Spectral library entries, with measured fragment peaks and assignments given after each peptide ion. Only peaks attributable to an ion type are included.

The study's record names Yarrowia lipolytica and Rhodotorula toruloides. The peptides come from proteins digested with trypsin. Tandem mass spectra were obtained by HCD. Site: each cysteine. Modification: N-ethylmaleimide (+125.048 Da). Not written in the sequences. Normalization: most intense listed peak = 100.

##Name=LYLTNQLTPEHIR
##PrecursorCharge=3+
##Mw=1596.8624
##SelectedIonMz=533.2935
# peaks
[136.075, 45] immonium Y
[175.118, 9] y1
[187.144, 4] internal LT-CO
[215.139, 5] internal LT
[216.097, 4] internal TN
[243.108, 9] internal NQ
[249.159, 82] a2
[277.154, 38] b2
[288.203, 4] y2
[326.182, 15] y5++
[344.156, 8] internal TNQ
[356.192, 3] internal NQL
[376.706, 4] y6++
[390.239, 4] b3
[425.262, 9] y3
[457.240, 11] internal LTNQ
[488.271, 5] y8-H2O++
[488.768, 6] y8-NH3++
[497.276, 3] y8++
[537.276, 3] y4-NH3
[545.787, 3] y9-NH3++
[554.300, 18] y4
[595.816, 6] y10-H2O++
[596.312, 7] y10-NH3++
[604.823, 30] y10++
[634.331, 2] y5-NH3
[651.357, 100] y5
[661.365, 57] y11++
[715.375, 3] b6-H2O
[716.365, 5] b6-NH3
[733.388, 10] b6
[742.896, 19] y12++
[752.405, 57] y6
[865.487, 29] y7
[993.544, 8] y8
[1107.583, 9] y9
[1208.636, 3] y10
Certainty: near certain

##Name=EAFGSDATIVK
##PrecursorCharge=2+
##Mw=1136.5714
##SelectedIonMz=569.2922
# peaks
[120.080, 77] immonium F
[129.101, 2] y1-H2O
[130.085, 5] y1-NH3
[145.061, 1] internal GS
[147.112, 13] y1
[173.091, 26] a2
[177.101, 3] internal FG-CO
[183.075, 17] b2-H2O
[191.117, 4] internal AF-CO
[201.086, 22] b2
[205.096, 8] internal FG
[219.111, 2] internal AF
[246.180, 14] y2
[292.127, 2] internal FGS
[330.144, 13] b3-H2O
[348.155, 2] b3
[358.201, 2] y7-H2O++
[359.264, 6] y3
[386.713, 4] y8-H2O++
[387.164, 5] b4-H2O
[407.156, 3] internal FGSD
[460.246, 21] y9-H2O++
[460.313, 6] y4
[469.252, 27] y9++
[474.197, 3] b5-H2O
[531.349, 13] y5
[589.226, 2] b6-H2O
[646.376, 23] y6
[660.264, 2] b7-H2O
[715.399, 2] y7-H2O
[733.408, 39] y7
[761.312, 3] b8-H2O
[772.419, 11] y8-H2O
[773.397, 2] y8-NH3
[790.429, 100] y8
[919.483, 3] y9-H2O
[937.497, 48] y9
[1008.533, 3] y10
Certainty: near certain